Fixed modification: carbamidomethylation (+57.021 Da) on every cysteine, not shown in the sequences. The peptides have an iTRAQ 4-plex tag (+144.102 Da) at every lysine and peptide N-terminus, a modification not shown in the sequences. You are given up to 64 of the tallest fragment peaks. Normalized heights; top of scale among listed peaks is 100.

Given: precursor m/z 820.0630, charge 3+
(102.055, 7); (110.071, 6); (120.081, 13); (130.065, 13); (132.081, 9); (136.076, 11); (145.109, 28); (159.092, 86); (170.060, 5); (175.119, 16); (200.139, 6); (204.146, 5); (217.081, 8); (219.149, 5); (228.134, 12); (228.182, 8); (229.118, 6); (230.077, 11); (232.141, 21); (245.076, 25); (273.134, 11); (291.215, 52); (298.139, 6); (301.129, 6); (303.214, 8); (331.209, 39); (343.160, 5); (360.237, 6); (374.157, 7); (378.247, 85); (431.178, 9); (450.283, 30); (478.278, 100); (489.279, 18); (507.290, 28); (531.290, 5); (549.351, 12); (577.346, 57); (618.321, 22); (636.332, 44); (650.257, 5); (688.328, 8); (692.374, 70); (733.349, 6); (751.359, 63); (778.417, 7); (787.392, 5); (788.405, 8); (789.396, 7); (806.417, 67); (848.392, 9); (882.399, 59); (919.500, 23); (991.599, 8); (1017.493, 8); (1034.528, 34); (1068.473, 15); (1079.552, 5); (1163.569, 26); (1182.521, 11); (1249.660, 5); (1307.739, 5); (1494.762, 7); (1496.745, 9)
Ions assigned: y1 = 291.215, y2 = 378.247, y3 = 507.290, y4 = 636.332, y5 = 751.359, y6 = 882.399, y7 = 1068.473, y8 = 1182.521, b1 = 232.141, b2 = 331.209, b3 = 478.278, b4 = 577.346, b5 = 692.374, b6 = 806.417, b7 = 919.500, b8 = 1034.528, b9 = 1163.569, y2-H2O = 360.237, y3-H2O = 489.279, y4-H2O = 618.321, y5-H2O = 733.349, b6-H2O = 788.405, b6-NH3 = 789.396, b8-NH3 = 1017.493, a1 = 204.146, a2 = 303.214, a3 = 450.283, a4 = 549.351, a6 = 778.417, NL-CO internal = 200.139, ES internal = 217.081, NL internal = 228.134, LD internal = 229.118, DN internal = 230.077, DE internal = 245.076, NW-CO internal = 273.134, NW internal = 301.129, DNL internal = 343.160, immonium E = 102.055, immonium F = 120.081, immonium W = 159.092, cleaved tag = 145.109
Best match: SVFVDNLDELNWMDEESK
Match probability: 99%
Chemical formula: C102[13C]6H164N24[15N]2O37S | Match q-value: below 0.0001 | Protein match: Membrane metallo-endopeptidase-like 1 (Mmel1, Q9JLI3) | Taxon: Mus musculus | Measured neutral mass: 2457.167 Da

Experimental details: Derived from Mus musculus. Sample conditions: material: sperm; itraq mix: Cmtm4 knockout and wild type. Proteolytic enzyme: trypsin. Instrument for these spectra: Q Exactive.